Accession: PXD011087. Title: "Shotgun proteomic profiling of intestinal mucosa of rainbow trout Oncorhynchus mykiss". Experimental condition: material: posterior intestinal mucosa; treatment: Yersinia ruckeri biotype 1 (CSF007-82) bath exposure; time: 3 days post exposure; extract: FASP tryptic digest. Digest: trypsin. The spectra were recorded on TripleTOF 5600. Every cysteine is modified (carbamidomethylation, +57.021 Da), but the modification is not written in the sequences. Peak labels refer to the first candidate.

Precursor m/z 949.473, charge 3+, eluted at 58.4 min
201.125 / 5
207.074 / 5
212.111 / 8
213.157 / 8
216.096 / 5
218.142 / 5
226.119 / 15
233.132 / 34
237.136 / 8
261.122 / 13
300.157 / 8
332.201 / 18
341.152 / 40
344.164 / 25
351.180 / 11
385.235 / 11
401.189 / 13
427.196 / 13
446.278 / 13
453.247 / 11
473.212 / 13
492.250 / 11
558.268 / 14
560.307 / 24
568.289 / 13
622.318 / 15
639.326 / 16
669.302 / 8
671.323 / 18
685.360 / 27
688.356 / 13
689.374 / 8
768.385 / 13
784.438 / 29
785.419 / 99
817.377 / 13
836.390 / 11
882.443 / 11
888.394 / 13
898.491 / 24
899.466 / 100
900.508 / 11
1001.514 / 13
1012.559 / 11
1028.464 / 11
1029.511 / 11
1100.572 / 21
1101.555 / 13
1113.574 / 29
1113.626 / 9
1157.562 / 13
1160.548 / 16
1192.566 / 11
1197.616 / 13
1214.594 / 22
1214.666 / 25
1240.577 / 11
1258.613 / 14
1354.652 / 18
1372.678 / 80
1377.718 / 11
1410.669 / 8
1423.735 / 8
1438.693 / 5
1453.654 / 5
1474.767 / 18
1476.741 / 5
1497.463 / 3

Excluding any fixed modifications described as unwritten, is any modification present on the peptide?
No modification to report.

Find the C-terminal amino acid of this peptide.
Lysine, symbol K.

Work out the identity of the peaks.
y2-NH3+ at 201.13; b2+ at 213.16; PQ internal at 226.12; PY-CO internal at 233.13; HV internal at 237.14; PY internal at 261.12; HVN internal at 351.18; INPQ internal at 453.25; y5+ at 560.31; y6-NH3+ at 671.32; b6+ at 685.36; y6+ at 688.36; y7-NH3+ at 768.39; b7+ at 784.44; y7+ at 785.42; y8-NH3+ at 882.44; b8+ at 898.49; y8+ at 899.47; y9+ at 1012.56; b9+ at 1029.51; b10+ at 1100.57; y10+ at 1113.57; b11+ at 1157.56; b22-H2O++ at 1192.57; y11-NH3+ at 1197.62; b12+ at 1258.61; b13-H2O+ at 1354.65; b13+ at 1372.68; y12+ at 1377.72; y13+ at 1474.77

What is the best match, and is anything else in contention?
IVATYHVNMAGTNPYTTINPQDINAK
Chance of being right: 99%